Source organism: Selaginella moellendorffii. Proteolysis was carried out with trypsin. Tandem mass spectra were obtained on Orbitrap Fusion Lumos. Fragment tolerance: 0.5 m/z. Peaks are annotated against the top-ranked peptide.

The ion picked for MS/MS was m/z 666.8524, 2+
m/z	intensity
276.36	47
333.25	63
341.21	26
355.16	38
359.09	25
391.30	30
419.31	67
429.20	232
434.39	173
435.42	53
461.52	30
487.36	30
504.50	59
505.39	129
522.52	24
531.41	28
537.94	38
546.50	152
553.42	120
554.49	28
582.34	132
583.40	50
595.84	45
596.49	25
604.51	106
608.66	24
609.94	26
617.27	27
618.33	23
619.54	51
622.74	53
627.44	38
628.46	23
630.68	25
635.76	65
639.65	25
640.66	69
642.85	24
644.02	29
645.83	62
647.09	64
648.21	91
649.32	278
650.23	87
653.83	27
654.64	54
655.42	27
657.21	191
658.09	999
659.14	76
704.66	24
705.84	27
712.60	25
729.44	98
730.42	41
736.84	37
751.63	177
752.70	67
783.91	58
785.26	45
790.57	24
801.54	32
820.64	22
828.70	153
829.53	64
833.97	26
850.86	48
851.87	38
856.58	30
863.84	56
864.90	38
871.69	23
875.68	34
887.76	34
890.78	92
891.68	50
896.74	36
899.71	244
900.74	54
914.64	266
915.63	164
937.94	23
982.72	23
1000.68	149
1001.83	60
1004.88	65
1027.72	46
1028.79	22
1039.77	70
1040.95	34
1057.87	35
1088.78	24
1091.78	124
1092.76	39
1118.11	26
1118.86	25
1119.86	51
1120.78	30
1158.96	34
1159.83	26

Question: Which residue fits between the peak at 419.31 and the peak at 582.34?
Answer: The spacing comes out at 163.03. That corresponds to tyrosine (Y), residue mass 163.06.

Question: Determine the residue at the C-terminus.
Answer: It is arginine (R).

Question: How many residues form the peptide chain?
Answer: It contains 12 residues.

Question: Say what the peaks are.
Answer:
276.36 → y2
333.25 → y3
434.39 → y4
505.39 → y5
604.51 → y6
751.63 → y7
914.64 → y8
1027.72 → y9
419.31 → b4
582.34 → b5
729.44 → b6
828.70 → b7
899.71 → b8
1000.68 → b9
982.72 → b9-18
1039.77 → b10-18
658.09 → precursor-18^2+
435.42 → y4 13C
583.40 → b5 13C
730.42 → b6 13C
752.70 → y7 13C
829.53 → b7 13C
900.74 → b8 13C
915.63 → y8 13C
1001.83 → b9 13C
1028.79 → y9 13C
1040.95 → b10-18 13C

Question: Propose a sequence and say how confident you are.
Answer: AAYIYFVATGTR - confident, 99%

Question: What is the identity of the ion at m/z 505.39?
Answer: m/z 505.39 is assigned as y5, that is, the last 5 residues (ATGTR), charge 1+.

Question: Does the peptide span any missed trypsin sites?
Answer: Zero.